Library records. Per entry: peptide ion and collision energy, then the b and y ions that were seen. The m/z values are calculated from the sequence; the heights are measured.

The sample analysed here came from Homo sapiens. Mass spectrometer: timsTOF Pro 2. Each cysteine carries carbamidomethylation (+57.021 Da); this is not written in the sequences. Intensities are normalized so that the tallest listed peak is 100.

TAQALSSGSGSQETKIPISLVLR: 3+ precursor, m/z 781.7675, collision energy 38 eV
```text
288.203(52) [y2]
301.151(91) [b3]
372.188(29) [b4]
387.271(42) [y3]
485.272(52) [b5]
500.355(83) [y4]
587.388(61) [y5]
659.336(29) [b7]
742.446(96) [y13++]
770.956(65) [y14++]
797.524(68) [y7]
803.389(73) [b9]
814.473(65) [y15++]
822.415(43) [b17++]
842.983(97) [y16++]
886.499(49) [y17++]
910.608(26) [y8]
930.015(29) [y18++]
986.557(57) [y19++]
1022.076(100) [y20++]
1038.703(42) [y9]
1086.105(61) [y21++]
1139.751(52) [y10]
1268.794(84) [y11]
```

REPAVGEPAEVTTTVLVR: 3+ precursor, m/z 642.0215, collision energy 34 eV
```text
286.151(8) [b2]
370.190(55) [b7++]
387.271(28) [y3]
418.717(13) [b8++]
454.235(18) [b9++]
454.241(83) [b4]
486.340(33) [y4]
518.757(66) [b10++]
553.309(45) [b5]
587.388(9) [y5]
593.346(11) [y11++]
610.331(55) [b6]
669.338(61) [b13++]
688.435(100) [y6]
739.373(70) [b7]
771.430(28) [y15++]
789.483(71) [y7]
888.551(34) [y8]
907.463(8) [b9]
1017.594(8) [y9]
1036.506(18) [b10]
1088.631(10) [y10]
1135.574(8) [b11]
```

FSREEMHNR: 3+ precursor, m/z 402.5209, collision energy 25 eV
```text
196.108(30) [b3++]
289.162(66) [y2]
343.656(32) [y5++]
391.209(6) [b3]
426.221(100) [y3]
486.227(26) [y7++]
520.251(29) [b4]
529.743(81) [y8++]
557.261(70) [y4]
649.294(62) [b5]
686.304(13) [y5]
780.334(7) [b6]
815.346(6) [y6]
```

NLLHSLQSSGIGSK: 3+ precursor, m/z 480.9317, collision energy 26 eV
```text
291.166(29) [y3]
341.218(56) [b3]
404.250(97) [y4]
461.272(58) [y5]
478.277(100) [b4]
548.304(51) [y6]
550.788(99) [y11++]
635.336(35) [y7]
763.394(58) [y8]
963.511(69) [y10]
```

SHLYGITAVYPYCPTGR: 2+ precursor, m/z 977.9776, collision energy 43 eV
```text
225.098(66) [b2]
338.182(100) [b3]
430.241(32) [y4]
501.246(55) [b4]
558.267(58) [b5]
590.271(26) [y5]
671.351(100) [b6]
753.335(39) [y6]
772.399(38) [b7]
843.436(44) [b8]
850.388(49) [y7]
942.504(9) [b9]
1013.451(31) [y8]
1105.568(71) [b10]
1112.519(10) [y9]
1183.557(29) [y10]
1284.604(15) [y11]
1365.684(28) [b12]
1454.710(44) [y13]
1617.773(9) [y14]
```

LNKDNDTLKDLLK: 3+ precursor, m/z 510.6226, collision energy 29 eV
```text
260.197(48) [y2]
365.247(44) [y6++]
373.281(45) [y3]
415.771(58) [y7++]
473.284(100) [y8++]
488.308(42) [y4]
530.306(55) [y9++]
579.293(35) [b10++]
587.819(49) [y10++]
616.403(41) [y5]
651.867(10) [y11++]
700.326(36) [b6]
708.888(46) [y12++]
729.487(57) [y6]
801.374(46) [b7]
830.535(62) [y7]
945.562(30) [y8]
1059.604(40) [y9]
1174.631(27) [y10]
1270.664(10) [b11]
```

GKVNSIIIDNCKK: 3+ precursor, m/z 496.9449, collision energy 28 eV
```text
435.238(78) [y3]
549.281(39) [y4]
599.351(73) [b6]
664.308(15) [y5]
671.861(15) [b12++]
777.392(100) [y6]
890.476(18) [y7]
1003.560(31) [y8]
```

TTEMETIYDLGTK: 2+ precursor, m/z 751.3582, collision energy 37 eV
```text
248.160(11) [y2]
305.182(93) [y3]
332.145(79) [b3]
418.266(73) [y4]
463.186(57) [b4]
533.293(79) [y5]
592.228(33) [b5]
693.276(55) [b6]
696.356(89) [y6]
806.360(46) [b7]
809.440(55) [y7]
910.488(60) [y8]
1039.531(100) [y9]
1170.571(82) [y10]
1299.614(75) [y11]
```

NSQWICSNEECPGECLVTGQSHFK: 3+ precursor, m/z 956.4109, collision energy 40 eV
```text
294.181(44) [y2]
330.141(60) [b3]
402.704(22) [y7++]
431.240(36) [y3]
452.238(64) [y8++]
508.780(42) [y9++]
516.220(100) [b4]
518.272(12) [y4]
588.795(48) [y10++]
629.304(38) [b5]
646.331(12) [y5]
653.316(30) [y11++]
681.827(15) [y12++]
703.352(24) [y6]
730.354(37) [y13++]
789.335(15) [b6]
804.400(34) [y7]
810.369(29) [y14++]
874.890(5) [y15++]
876.367(12) [b7]
903.468(60) [y8]
939.411(12) [y16++]
996.433(20) [y17++]
1016.552(30) [y9]
1039.949(11) [y18++]
1119.452(6) [b9]
1119.964(53) [y19++]
1176.506(67) [y20++]
1176.583(34) [y10]
1248.495(31) [b10]
1269.546(38) [y21++]
1287.526(5) [b22++]
1333.575(30) [y22++]
1362.647(5) [y12]
1377.091(25) [y23++]
1408.526(7) [b11]
1459.700(60) [y13]
1562.600(13) [b13]
1619.730(24) [y14]
1691.642(11) [b14]
```

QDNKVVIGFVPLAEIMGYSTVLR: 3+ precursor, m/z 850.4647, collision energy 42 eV
```text
358.136(23) [b3]
387.271(16) [y3]
427.740(19) [b8++]
486.231(23) [b4]
488.319(21) [y4]
501.274(21) [b9++]
550.809(38) [b10++]
575.351(13) [y5]
585.299(22) [b5]
599.335(13) [b11++]
684.367(20) [b6]
691.396(5) [b13++]
725.392(17) [y13++]
738.414(10) [y6]
755.917(11) [b14++]
795.436(100) [y7]
797.452(24) [b7]
854.473(26) [b8]
926.476(31) [y8]
1001.541(13) [b9]
1039.560(5) [y9]
1100.610(24) [b10]
1168.603(16) [y10]
1211.164(10) [y22++]
1239.640(16) [y11]
1310.747(23) [b12]
1352.724(15) [y12]
1449.777(11) [y13]
1548.845(18) [y14]
```

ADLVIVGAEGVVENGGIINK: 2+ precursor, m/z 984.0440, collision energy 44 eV
```text
300.155(24) [b3]
374.240(62) [y3]
399.224(100) [b4]
487.324(20) [y4]
512.308(63) [b5]
544.345(40) [y5]
611.376(22) [b6]
668.398(49) [b7]
715.410(6) [y7]
739.435(31) [b8]
844.452(21) [y8]
868.477(7) [b9]
925.499(43) [b10]
943.521(12) [y9]
1024.567(7) [b11]
1042.589(15) [y10]
1099.611(13) [y11]
1123.636(17) [b12]
1228.653(7) [y12]
1299.690(19) [y13]
1356.712(8) [y14]
1455.780(14) [y15]
1568.864(24) [y16]
1593.848(7) [b17]
```

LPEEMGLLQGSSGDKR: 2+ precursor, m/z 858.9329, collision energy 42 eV
```text
303.214(83) [y2]
469.229(62) [b4]
475.262(36) [y4]
562.294(29) [y5]
657.291(76) [b6]
706.348(83) [y7]
770.375(43) [b7]
834.406(86) [y8]
883.459(100) [b8]
947.490(76) [y9]
1011.518(84) [b9]
1117.596(19) [y11]
1377.679(81) [y13]
1414.652(19) [b14]
```